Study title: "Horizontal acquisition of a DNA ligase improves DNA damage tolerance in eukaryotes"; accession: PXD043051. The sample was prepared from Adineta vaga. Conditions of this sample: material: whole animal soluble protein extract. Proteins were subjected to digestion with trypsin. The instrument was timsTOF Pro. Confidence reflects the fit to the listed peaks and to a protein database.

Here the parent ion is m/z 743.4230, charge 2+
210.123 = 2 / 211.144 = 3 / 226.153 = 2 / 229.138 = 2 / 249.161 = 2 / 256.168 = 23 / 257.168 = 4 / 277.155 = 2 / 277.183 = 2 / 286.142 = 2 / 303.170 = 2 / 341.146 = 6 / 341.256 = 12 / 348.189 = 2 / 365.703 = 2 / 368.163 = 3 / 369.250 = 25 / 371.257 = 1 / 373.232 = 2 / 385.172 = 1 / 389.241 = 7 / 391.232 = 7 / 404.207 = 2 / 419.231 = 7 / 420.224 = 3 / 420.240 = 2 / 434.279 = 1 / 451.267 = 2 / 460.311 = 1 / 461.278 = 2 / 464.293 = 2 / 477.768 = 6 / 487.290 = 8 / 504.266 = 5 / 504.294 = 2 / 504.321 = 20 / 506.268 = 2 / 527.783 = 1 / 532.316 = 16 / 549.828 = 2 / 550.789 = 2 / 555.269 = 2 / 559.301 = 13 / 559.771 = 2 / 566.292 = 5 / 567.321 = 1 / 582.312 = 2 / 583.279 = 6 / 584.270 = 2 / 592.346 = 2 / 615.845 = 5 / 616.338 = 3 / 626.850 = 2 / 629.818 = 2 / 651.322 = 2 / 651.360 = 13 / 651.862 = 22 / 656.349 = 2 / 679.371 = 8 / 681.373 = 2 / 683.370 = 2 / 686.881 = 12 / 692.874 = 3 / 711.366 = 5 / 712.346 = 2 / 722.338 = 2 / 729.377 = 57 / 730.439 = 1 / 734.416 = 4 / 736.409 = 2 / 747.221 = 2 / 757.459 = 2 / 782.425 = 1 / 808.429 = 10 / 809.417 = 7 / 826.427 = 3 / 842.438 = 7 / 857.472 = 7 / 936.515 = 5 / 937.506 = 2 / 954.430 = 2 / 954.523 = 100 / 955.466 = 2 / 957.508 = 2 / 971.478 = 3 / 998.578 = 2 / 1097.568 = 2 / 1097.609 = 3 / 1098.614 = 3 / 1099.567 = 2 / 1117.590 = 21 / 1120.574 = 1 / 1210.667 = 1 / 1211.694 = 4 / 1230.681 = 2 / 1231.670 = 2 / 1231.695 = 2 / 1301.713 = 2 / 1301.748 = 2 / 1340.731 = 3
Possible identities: unassigned